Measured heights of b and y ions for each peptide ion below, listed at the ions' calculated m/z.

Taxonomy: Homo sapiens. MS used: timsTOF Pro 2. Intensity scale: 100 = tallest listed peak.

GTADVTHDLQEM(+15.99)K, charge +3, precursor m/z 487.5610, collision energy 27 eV
* mz=651.803 int=100 y11++
* mz=664.333 int=82 y5
* mz=423.191 int=69 y3
* mz=509.237 int=57 y8++
* mz=616.285 int=55 y10++
* mz=1017.467 int=53 y8
* mz=558.771 int=48 y9++
* mz=458.713 int=47 y7++
* mz=779.360 int=41 y6
* mz=682.315 int=40 b7
* mz=551.249 int=36 y4
* mz=345.140 int=29 b4
* mz=916.419 int=29 y7
* mz=1116.535 int=14 y9

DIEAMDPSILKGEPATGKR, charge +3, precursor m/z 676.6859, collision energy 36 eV
* mz=900.470 int=100 y17++
* mz=472.270 int=81 y9++
* mz=677.396 int=76 y13++
* mz=835.948 int=67 y16++
* mz=358.161 int=55 b3
* mz=429.198 int=54 b4
* mz=628.870 int=49 y12++
* mz=229.118 int=47 b2
* mz=560.238 int=47 b5
* mz=1056.616 int=45 y10
* mz=734.910 int=44 y14++
* mz=1256.732 int=40 y12
* mz=1399.677 int=38 b13
* mz=675.265 int=37 b6
* mz=629.373 int=34 y6
* mz=772.318 int=33 b7
* mz=815.437 int=32 y8
* mz=943.532 int=30 y9
* mz=800.430 int=27 y15++
* mz=1169.700 int=26 y11
* mz=784.387 int=25 b15++
* mz=1085.518 int=22 b10
* mz=1567.767 int=5 b15

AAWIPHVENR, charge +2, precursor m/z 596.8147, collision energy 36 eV
* mz=751.385 int=100 y6
* mz=418.204 int=19 y3
* mz=864.469 int=19 y7
* mz=517.273 int=17 y4
* mz=329.161 int=17 b3
* mz=676.357 int=12 b6
* mz=442.245 int=12 b4
* mz=1050.548 int=9 y8
* mz=1121.585 int=8 y9
* mz=654.332 int=6 y5

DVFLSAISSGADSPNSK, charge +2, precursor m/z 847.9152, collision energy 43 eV
* mz=362.171 int=100 b3
* mz=475.255 int=70 b4
* mz=348.188 int=64 y3
* mz=1220.575 int=62 y13
* mz=633.324 int=58 b6
* mz=862.390 int=55 y9
* mz=562.287 int=50 b5
* mz=234.145 int=49 y2
* mz=532.273 int=49 y5
* mz=949.422 int=49 y10
* mz=1250.590 int=39 b13
* mz=445.241 int=35 y4
* mz=1133.543 int=34 y12
* mz=920.472 int=31 b9
* mz=775.358 int=30 y8
* mz=1062.506 int=29 y11
* mz=833.440 int=27 b8
* mz=1480.728 int=24 y15
* mz=1333.659 int=17 y14
* mz=746.408 int=9 b7
* mz=647.299 int=8 y6
* mz=718.337 int=6 y7

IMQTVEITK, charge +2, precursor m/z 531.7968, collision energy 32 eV
* mz=818.462 int=100 y7
* mz=690.403 int=85 y6
* mz=490.287 int=79 y4
* mz=589.356 int=59 y5
* mz=361.245 int=57 y3
* mz=373.190 int=41 b3
* mz=949.502 int=36 y8
* mz=702.349 int=32 b6
* mz=248.160 int=31 y2
* mz=916.481 int=25 b8
* mz=474.238 int=17 b4